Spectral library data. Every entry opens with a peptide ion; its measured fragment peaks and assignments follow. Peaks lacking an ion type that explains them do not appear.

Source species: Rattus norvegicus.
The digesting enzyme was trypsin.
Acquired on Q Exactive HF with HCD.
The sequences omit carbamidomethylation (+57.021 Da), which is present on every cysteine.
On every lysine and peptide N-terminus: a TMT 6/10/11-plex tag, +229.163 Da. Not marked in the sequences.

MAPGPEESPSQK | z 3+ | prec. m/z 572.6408
{101.072, 12} imm(Q)
{102.055, 10} imm(E)
{230.170, 100} intact tag
{344.713, 22} y4++
{361.209, 7} b1
{376.276, 66} y1
{432.248, 32} b2
{504.336, 26} y2
{586.323, 50} b4
{591.367, 23} y3
{688.422, 37} y4
{775.456, 6} y5
{812.418, 14} b6
{941.465, 10} b7
{1028.496, 6} b8
Estimated probability: 99%